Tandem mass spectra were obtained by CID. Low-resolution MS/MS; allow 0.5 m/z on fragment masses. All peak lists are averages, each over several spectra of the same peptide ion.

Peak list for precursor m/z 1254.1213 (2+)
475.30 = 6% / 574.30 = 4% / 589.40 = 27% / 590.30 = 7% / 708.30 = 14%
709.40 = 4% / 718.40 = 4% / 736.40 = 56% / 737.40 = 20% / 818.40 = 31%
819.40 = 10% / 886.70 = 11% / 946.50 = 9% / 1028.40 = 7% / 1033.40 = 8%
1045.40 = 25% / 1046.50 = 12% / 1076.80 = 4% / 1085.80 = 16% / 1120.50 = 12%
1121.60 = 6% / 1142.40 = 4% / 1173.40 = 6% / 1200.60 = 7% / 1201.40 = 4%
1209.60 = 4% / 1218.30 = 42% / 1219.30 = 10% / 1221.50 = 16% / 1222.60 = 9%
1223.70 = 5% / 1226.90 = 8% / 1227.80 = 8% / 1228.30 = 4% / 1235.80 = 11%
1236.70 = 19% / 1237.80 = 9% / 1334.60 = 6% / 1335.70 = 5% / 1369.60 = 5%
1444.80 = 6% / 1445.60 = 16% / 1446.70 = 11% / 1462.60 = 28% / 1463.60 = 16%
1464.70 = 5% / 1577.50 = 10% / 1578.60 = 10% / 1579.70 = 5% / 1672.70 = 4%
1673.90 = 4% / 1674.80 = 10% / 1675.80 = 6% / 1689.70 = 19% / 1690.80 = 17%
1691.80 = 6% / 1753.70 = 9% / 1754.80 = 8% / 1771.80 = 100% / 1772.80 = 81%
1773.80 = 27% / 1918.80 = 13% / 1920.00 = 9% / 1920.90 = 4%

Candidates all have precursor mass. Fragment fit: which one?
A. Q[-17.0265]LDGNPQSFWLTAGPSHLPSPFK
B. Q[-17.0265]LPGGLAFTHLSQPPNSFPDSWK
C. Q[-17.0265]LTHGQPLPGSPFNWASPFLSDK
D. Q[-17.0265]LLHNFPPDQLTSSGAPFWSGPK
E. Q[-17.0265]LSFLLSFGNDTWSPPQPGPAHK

Option D. Totals of matched b and y ions: 4 for A, 1 for B, 1 for C, 21 for D and 5 for E.

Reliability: 99%
Fragment ions: 475.30 [b4], 574.30 [y5], 589.40 [b5], 590.30 [b5 isotope], 708.30 [a6], 718.40 [b6-H2O], 736.40 [b6], 737.40 [b6 isotope], 818.40 [y7], 819.40 [y7 isotope], 886.70 [y17(2+)], 946.50 [y9], 1028.40 [b9-NH3], 1033.40 [y10], 1045.40 [b9], 1046.50 [b9 isotope], 1085.80 [y20(2+)], 1120.50 [y11], 1121.60 [y11 isotope], 1173.40 [b10], 1221.50 [y12], 1222.60 [y12 isotope], 1334.60 [y13], 1335.70 [y13 isotope], 1369.60 [b12-H2O], 1444.80 [y14-H2O], 1445.60 [y14-NH3], 1446.70 [y14-NH3 isotope], 1462.60 [y14], 1463.60 [y14 isotope], 1577.50 [y15], 1578.60 [y15 isotope], 1672.70 [b16-NH3], 1674.80 [y16], 1675.80 [y16 isotope], 1689.70 [b16], 1690.80 [b16 isotope], 1753.70 [y17-H2O], 1754.80 [y17-H2O isotope], 1771.80 [y17], 1772.80 [y17 isotope], 1918.80 [y18], 1920.00 [y18 isotope]